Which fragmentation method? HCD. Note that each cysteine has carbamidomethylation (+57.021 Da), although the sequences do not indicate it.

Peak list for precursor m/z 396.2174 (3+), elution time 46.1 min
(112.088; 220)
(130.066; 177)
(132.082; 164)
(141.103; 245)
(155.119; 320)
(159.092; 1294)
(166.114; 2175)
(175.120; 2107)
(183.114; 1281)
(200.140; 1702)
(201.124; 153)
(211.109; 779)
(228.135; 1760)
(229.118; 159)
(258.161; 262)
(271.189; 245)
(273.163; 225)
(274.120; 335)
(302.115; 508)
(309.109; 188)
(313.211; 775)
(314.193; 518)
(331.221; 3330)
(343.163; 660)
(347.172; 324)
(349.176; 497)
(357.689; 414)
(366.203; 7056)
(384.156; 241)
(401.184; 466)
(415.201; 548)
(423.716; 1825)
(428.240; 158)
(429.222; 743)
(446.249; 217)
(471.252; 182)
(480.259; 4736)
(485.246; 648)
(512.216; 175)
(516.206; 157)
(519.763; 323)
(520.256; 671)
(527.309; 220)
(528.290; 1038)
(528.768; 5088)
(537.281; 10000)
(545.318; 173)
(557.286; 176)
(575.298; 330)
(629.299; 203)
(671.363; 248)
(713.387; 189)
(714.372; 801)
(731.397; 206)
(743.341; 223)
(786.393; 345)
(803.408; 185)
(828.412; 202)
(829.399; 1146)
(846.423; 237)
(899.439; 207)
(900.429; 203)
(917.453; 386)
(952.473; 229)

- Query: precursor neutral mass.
  Result 1185.630 Da; calc: (m/z − 1.00728) × 3.

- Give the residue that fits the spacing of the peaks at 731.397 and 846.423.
  The residue matching the gap of 115.026 is aspartate (D), residue mass 115.027.

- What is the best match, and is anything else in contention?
  - INLDWVDRR (99%)

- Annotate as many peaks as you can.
  immonium R-NH3 112.09
immonium W 159.09
y2++ 166.11
y1 175.12
a2 200.14
int(LD-CO) 201.12
b2-NH3 211.11
b2 228.14
int(LD) 229.12
y4++ 273.16
int(DW-CO) 274.12
int(DW) 302.12
y2-H2O 313.21
y2-NH3 314.19
y2 331.22
int(NLD) 343.16
y5-NH3++ 357.69
y5++ 366.20
int(DWV) 401.18
y6-NH3++ 415.20
y6++ 423.72
y3-H2O 428.24
y3-NH3 429.22
y3 446.25
y7-H2O++ 471.25
y7++ 480.26
y4-H2O 527.31
y4-NH3 528.29
y8-NH3++ 528.77
y8++ 537.28
y4 545.32
int(WVDR) 557.29
y5-H2O 713.39
y5-NH3 714.37
y5 731.40
y6-H2O 828.41
y6-NH3 829.40
y6 846.42

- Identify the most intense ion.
  m/z 537.281 is y8++: the last 8 residues (NLDWVDRR), charge 2+.

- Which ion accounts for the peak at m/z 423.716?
  m/z 423.716 is identified as y6++, representing the last 6 residues (DWVDRR), charge 2+.